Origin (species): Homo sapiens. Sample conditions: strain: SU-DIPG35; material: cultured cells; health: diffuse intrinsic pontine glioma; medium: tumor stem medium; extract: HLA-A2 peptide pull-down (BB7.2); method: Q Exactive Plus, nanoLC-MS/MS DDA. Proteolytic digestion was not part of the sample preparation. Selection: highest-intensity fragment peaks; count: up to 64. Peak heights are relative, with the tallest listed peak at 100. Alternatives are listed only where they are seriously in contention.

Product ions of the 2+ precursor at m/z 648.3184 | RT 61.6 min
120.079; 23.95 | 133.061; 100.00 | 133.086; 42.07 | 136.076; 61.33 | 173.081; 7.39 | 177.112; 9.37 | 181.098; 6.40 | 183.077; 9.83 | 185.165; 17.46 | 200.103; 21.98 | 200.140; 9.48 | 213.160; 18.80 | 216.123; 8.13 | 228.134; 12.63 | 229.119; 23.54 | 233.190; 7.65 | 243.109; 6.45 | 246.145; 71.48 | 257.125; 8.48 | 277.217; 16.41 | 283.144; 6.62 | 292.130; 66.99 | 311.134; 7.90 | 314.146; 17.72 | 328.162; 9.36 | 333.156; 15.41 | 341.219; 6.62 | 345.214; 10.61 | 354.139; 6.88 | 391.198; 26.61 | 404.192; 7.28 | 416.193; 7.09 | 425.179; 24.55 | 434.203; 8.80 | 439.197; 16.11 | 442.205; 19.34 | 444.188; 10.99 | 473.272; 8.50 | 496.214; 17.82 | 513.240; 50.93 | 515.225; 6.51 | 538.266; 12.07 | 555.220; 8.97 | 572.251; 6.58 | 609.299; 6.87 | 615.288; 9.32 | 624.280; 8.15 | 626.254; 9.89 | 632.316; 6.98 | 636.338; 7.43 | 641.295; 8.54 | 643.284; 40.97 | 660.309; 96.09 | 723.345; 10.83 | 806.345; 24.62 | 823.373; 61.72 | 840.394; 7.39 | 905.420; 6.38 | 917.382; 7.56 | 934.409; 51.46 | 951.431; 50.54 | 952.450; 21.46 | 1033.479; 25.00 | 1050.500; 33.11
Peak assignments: 120.08 is Imm-F, 133.06 is y1, 136.08 is Imm-Y, 183.08 is b2-NH3, 185.17 is internal VL-CO, 200.10 is b2, 213.16 is internal VL, 228.13 is y2-H2O, 229.12 is y2-NH3, 243.11 is internal QN, 246.15 is y2, 257.13 is internal QQ, 292.13 is internal YQ, 311.13 is b3-NH3, 314.15 is internal QNA, 328.16 is b3, 333.16 is internal NAF, 341.22 is internal QVL, 345.21 is y3, 391.20 is internal YQV, 425.18 is b4-NH3, 439.20 is internal FYQ, 442.21 is b4, 473.27 is y4, 496.21 is b5-NH3, 513.24 is b5, 538.27 is internal FYQV, 632.32 is a6, 636.34 is y5, 643.28 is b6-NH3, 660.31 is b6, 806.35 is b7-NH3, 823.37 is b7, 934.41 is b8-NH3, 951.43 is b8, 1033.48 is b9-NH3, 1050.50 is b9
Plausible peptides:
* AQQNAFYQVLN, 0.99
Modified residues: none
Calculated monoisotopic mass: 1294.6306 Da
Precursor error: -6.4 ppm
Protein match: Immunoglobulin G-binding protein A (spa, P38507)
Residues: 42-52
Protein's organism: Staphylococcus aureus